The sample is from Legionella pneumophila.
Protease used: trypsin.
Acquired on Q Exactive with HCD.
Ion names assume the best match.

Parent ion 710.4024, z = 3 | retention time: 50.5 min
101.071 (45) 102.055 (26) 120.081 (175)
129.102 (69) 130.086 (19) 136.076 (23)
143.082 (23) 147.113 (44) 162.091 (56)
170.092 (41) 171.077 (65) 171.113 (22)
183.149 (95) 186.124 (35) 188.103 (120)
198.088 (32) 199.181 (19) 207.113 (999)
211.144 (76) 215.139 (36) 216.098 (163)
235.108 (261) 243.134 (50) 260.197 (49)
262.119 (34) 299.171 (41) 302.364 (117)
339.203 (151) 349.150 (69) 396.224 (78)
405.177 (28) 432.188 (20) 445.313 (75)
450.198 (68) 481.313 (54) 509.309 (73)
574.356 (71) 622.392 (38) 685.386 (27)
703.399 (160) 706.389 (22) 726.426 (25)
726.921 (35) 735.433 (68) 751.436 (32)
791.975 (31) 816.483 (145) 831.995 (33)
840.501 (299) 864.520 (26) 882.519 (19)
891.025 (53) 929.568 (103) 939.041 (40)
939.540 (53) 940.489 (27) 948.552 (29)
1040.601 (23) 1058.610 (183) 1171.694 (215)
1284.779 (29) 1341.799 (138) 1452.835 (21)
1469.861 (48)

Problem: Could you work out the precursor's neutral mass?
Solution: It comes to 2128.185 Da, via (m/z − 1.00728) × 3.

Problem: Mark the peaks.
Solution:
* 147.113 = y(1) +K
* 260.197 = y(2) +L
* 445.313 = y(4) +GK
* 574.356 = y(5) +E
* 703.399 = y(6) +E
* 816.483 = y(7) +I
* 929.568 = y(8) +L
* 1058.610 = y(9) +E
* 1171.694 = y(10) +I
* 1284.779 = y(11) +I
* 1341.799 = y(12) +G
* 1469.861 = y(13) +Q
* 735.433 = y(13) 2+
* 791.975 = y(14) 2+ +L
* 840.501 = y(15) 2+ +P
* 891.025 = y(16) 2+ +T
* 235.108 = b(2) +SF
* 349.150 = b(3) +N
* 450.198 = b(4) +T
* 129.102 = y(1)-H2O
* 130.086 = y(1)-NH3
* 685.386 = y(6)-H2O
* 1040.601 = y(9)-H2O
* 1452.835 = y(13)-NH3
* 726.426 = y(13)-H2O 2+
* 726.921 = y(13)-NH3 2+
* 831.995 = y(15)-NH3 2+
* 882.519 = y(16)-NH3 2+
* 939.041 = y(17)-H2O 2+
* 939.540 = y(17)-NH3 2+
* 432.188 = b(4)-H2O
* 940.489 = b(9)-H2O
* 207.113 = a(2)
* 171.113 = int GI
* 183.149 = int PL-CO
* 186.124 = int GK
* 188.103 = int NT-CO
* 198.088 = int NT-H2O
* 211.144 = int PL
* 215.139 = int IE-CO
* 216.098 = int NT
* 243.134 = int IE
* 262.119 = int FN
* 299.171 = int LQG
* 339.203 = int PLQ
* 396.224 = int PLQG
* 509.309 = int PLQGI
* 622.392 = int PLQGII
* 101.071 = imm(Q)
* 102.055 = imm(E)
* 120.081 = imm(F)

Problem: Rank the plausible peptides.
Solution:
* SFNTPLQGIIELIEEGKLK (prob. 99%)

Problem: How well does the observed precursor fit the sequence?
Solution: Since the calculated m/z is 710.3999, the error works out to +3.5 ppm.

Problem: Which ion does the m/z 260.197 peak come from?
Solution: The ion y(2) gives the peak at m/z 260.197; it corresponds to the last 2 residues (LK), charge 1+.

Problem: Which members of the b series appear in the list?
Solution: b2, b3 and b4.